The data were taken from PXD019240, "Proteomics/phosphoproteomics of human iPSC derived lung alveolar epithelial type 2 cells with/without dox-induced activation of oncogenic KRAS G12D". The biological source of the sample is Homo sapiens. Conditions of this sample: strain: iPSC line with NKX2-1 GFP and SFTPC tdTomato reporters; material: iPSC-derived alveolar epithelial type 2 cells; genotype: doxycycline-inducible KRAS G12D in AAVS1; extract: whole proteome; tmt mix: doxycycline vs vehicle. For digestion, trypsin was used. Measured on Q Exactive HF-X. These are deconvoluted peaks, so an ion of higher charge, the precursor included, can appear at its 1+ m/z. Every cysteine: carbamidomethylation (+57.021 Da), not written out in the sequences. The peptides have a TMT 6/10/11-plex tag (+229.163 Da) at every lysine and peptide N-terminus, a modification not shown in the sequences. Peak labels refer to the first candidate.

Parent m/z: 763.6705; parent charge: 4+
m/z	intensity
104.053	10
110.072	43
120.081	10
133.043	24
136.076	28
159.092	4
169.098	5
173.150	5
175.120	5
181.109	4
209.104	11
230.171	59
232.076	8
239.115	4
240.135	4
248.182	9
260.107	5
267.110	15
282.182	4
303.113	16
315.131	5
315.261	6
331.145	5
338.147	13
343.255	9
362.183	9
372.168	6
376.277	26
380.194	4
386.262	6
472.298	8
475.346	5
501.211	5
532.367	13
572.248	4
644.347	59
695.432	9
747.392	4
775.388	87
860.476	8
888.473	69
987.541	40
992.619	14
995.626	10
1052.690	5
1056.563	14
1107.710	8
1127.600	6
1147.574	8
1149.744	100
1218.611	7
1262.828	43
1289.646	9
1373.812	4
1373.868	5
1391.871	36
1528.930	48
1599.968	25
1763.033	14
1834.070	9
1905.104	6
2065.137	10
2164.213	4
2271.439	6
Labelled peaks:
mz,ion
104.05,imm. M
110.07,imm. H
133.04,imm. C(cam)
136.08,imm. Y
181.11,internal AH-28
209.10,internal AH
230.17,cleaved tag
232.08,internal CA
239.12,internal HE-28
260.11,internal VC
267.11,internal HE
303.11,internal CAA
315.26,a1
331.15,internal VCA
338.15,internal AHE
343.26,b1
362.18,internal HEL-18
372.17,internal YAH
376.28,y1
380.19,internal HEL
472.30,b2
475.35,y2
501.21,internal YAHE
532.37,y3
644.35,b4
695.43,y4
747.39,a5
775.39,b5
860.48,a6
888.47,b6
987.54,b7
1052.69,y5
1147.57,b8
1149.74,y6
1218.61,b9
1262.83,y7
1289.65,b10
1373.87,y8-18
1391.87,y8
1528.93,y9
1599.97,y10
1763.03,y11
1834.07,y12
1905.10,y13
2065.14,y14
2164.21,y15
Candidate peptides:
- IEGDMIVCAAYAHELPKYGVK (confidence 0.99)
Molecular formula: C130[13C]12H226N29[15N]3O37S2 | Theoretical neutral mass: 3050.6542 Da | Mass error: -0.4 ppm | Matched intensity: 88% | Bonds covered: 19 of 20 | From protein: Large ribosomal subunit protein uL18 (RPL5, P46777) | Position in protein: 69-89